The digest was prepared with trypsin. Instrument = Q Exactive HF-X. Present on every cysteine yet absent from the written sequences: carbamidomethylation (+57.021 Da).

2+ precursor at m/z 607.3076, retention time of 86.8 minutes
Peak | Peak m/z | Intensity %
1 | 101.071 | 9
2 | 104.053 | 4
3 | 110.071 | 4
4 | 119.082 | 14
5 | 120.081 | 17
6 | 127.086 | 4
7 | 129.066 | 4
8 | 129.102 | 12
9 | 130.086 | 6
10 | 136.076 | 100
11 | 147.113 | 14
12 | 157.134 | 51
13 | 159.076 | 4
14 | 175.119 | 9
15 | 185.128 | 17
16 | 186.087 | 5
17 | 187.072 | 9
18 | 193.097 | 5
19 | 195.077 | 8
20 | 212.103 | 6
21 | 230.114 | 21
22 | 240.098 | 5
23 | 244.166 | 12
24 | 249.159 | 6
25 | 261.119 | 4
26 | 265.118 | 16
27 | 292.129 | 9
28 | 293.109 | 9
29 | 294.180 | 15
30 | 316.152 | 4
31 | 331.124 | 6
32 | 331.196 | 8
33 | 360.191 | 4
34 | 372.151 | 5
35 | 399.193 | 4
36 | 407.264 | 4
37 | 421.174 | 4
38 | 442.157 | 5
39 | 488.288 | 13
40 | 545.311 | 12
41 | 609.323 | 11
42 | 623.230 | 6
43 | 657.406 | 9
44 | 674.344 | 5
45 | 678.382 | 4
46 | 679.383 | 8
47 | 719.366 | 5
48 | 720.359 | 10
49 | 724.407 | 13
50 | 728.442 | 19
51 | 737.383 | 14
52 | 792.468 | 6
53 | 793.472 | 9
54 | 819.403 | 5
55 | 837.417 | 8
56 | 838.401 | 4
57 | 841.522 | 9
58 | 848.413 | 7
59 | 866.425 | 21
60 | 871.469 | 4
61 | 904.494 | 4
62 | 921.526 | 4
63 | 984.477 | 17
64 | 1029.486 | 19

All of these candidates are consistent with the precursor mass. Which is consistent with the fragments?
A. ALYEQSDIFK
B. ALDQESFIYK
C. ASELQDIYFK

The answer is A, ALYEQSDIFK. Compare the matched b and y ions: 8 for A, 3 for B and 3 for C.

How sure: 0.99
Marked peaks: immonium Q 101.071, immonium F 120.081, y1-H2O 129.102, y1-NH3 130.086, immonium Y 136.076, y1 147.113, a2 157.134, b2 185.128, y2 294.180, int SDI 316.152, int QSD 331.124, y6-H2O++ 360.191, y3 407.264, int YEQ 421.174, y5 609.323, y6-H2O 719.366, y6-NH3 720.359, y6 737.383, y7-H2O 848.413, y7 866.425, y8 1029.486
Likely also present: TQFYEGPPFK, 2+, precursor 607.30. Ions: b2 230.114, y4 488.288, y5 545.311, y7 837.417, y8 984.477